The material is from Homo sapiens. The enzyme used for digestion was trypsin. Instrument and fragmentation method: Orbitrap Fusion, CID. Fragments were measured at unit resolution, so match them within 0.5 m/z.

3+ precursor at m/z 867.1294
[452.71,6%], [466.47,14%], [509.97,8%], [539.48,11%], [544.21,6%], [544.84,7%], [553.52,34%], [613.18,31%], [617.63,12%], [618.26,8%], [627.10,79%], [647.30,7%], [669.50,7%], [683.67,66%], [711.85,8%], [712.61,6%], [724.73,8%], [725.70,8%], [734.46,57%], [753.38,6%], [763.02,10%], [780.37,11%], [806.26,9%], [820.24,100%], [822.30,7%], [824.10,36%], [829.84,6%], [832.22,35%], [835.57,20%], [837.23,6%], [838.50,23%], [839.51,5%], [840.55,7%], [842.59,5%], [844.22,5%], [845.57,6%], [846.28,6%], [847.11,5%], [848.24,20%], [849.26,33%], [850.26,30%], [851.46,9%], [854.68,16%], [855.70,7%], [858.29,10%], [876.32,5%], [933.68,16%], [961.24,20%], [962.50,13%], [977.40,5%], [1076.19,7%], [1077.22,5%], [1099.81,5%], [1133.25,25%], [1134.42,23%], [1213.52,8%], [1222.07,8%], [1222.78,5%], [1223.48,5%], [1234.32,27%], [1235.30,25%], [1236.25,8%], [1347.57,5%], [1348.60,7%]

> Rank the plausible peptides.
[TMT6plex]-K[TMT6plex]QSESSFITGDINSSASLNR
Estimated confidence: 0.99

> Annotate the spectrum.
y6: 647.30
y8: 848.24
y9: 961.24
y10: 1076.19
y11: 1133.25
y12: 1234.32
y12²⁺: 617.63
b4²⁺: 466.47
b6²⁺: 553.52
b7²⁺: 627.10
b8²⁺: 683.67
b11²⁺: 820.24
b12²⁺: 876.32
b8-NH3: 1348.60
b13²⁺ or y18-H2O²⁺: 933.68
y10 iso1: 1077.22
y12 iso1: 1235.30